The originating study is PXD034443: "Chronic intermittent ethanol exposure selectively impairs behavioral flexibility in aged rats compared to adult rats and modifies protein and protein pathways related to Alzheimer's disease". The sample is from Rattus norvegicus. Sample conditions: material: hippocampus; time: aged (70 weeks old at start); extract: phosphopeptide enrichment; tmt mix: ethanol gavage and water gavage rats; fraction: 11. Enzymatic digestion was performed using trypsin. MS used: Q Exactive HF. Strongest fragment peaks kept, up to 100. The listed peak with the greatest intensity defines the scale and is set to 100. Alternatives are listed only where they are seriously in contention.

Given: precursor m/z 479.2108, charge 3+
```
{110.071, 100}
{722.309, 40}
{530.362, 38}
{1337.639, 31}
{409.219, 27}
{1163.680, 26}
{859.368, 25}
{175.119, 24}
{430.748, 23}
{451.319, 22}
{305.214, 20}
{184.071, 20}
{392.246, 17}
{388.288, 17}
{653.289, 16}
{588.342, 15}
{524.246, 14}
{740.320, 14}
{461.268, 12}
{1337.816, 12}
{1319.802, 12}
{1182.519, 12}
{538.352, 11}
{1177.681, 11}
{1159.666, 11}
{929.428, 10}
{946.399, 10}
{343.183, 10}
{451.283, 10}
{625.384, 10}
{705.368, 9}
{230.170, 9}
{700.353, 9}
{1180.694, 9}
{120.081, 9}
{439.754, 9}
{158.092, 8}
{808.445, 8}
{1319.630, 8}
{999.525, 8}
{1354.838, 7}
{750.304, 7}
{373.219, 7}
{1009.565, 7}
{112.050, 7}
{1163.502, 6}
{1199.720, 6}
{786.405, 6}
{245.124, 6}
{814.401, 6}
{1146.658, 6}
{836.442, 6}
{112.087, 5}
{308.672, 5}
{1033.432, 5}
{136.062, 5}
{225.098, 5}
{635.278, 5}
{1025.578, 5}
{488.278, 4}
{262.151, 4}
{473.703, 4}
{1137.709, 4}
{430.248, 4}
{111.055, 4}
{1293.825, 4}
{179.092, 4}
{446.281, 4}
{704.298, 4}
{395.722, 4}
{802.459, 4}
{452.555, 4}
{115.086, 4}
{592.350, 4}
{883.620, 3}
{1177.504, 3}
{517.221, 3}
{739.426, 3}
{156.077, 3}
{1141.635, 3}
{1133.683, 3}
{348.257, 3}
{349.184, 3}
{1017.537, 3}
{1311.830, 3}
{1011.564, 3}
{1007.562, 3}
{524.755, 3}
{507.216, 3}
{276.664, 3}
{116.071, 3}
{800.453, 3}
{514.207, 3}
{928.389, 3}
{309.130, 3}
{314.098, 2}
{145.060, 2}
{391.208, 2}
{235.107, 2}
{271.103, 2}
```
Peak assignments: y(1)+ 175.119, y(2)+ 262.151, y(3)+ 409.219, y(4)+ 524.246, y(5)+ 653.289, b(1)+ 392.246, b(3)++ 308.672, b(6)++ 514.207, y(1)-NH3+ 158.092, y(2)-NH3+ 245.124, y(3)-H2O+ 391.208, y(4)-NH3+ 507.216, y(5)-H2O+ 635.278, y(6)-H3PO4+ 722.309, y(7)-H3PO4+ 859.368, y(8)-H3PO4+ 946.399, y(8)-H3PO4++ 473.703, b(2)-H2O+ 461.268, b(4)-H3PO4++ 343.183, b(5)-H3PO4+ 814.401, b(6)-H3PO4+ 929.428, a(2)+ 451.283, a(3)+ 588.342, internal-SH 225.098, internal-FS 235.107, immonium H 110.071, immonium R-NH3 112.087, immonium F 120.081, intact tag 305.214
Sequence: [TMTpro]-SSHS[Phospho]EDFSR
ID confidence: 80%
Lower-ranked matches: [TMTpro]-SS[Phospho]HSEDFSR [20%]
Positional isomers that this scan does not fully resolve.
Precursor neutral mass: 1434.611 Da